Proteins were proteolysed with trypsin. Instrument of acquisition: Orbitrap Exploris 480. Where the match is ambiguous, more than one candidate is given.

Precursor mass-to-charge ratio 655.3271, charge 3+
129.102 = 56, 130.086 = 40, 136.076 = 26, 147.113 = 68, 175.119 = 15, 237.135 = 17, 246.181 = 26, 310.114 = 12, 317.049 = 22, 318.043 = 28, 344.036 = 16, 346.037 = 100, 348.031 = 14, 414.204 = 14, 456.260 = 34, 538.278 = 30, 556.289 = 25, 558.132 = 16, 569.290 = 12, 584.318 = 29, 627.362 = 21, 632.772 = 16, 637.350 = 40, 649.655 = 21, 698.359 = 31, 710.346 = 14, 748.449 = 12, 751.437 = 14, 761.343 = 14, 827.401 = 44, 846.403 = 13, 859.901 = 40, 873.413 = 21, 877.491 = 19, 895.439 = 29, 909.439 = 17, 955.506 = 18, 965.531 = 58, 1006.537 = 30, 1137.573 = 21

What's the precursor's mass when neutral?
It is 1962.959 Da, since (m/z − 1.00728) × 3 gives that value.

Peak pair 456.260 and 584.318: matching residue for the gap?
Observed difference: 128.058. Matching residue: glutamine (Q). Residue mass: 128.059.

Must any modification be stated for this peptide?
None.

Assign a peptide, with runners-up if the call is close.
RALDQNEMEEFRAQVK (prob. 99%)

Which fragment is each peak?
147.113 [y1] | 129.102 [y1-H2O] | 827.401 [b7] | 130.086 [y1-NH3] | 859.901 [b14++] | 456.260 [b4] | 698.359 [b6] | 1006.537 [y8] | 584.318 [b5] | 895.439 [y15-H2O++] | 246.181 [y2] | 649.655 [precursor-NH3+++] | 1137.573 [y9] | 877.491 [y7] | 909.439 [b15++] | 414.204 [b7++] | 748.449 [y6] | 569.290 [y9++]

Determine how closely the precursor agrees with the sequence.
The calculated m/z comes out at 655.3267, for an error of +0.7 ppm.